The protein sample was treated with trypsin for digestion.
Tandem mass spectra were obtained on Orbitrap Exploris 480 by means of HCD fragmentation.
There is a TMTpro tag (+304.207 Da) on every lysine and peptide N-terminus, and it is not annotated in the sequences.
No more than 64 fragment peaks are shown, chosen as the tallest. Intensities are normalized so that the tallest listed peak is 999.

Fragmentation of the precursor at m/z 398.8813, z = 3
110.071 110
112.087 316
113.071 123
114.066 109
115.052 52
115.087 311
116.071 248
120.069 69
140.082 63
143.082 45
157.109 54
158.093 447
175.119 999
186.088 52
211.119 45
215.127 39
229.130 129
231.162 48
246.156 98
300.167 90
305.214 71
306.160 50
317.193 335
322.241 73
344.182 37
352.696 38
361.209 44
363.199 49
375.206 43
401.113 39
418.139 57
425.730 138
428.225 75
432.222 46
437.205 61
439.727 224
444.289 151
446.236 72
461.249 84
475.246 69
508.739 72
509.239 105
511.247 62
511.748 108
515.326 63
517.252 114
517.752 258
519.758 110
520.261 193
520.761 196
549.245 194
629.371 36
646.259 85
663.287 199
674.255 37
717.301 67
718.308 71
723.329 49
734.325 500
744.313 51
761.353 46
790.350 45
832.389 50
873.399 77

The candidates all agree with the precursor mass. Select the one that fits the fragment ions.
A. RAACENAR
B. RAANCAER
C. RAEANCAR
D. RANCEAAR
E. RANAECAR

D: RANCEAAR.

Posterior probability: 99%
Peak annotations:
immonium R-NH3 112.087
int. AA-CO 115.087
int. AA 143.082
y1-H2O 157.109
y1-NH3 158.093
y1 175.119
int. AN 186.088
y2-NH3 229.130
b1++ 231.162
y2 246.156
y3-NH3 300.167
whole tag 305.214
y3 317.193
b4++ 375.206
int. ANCE 418.139
y4-H2O 428.225
b5++ 439.727
y4 446.236
b6++ 475.246
b2-NH3 515.326
y5 549.245
b3-NH3 629.371
y6-NH3 646.259
y6 663.287
y7-NH3 717.301
y7 734.325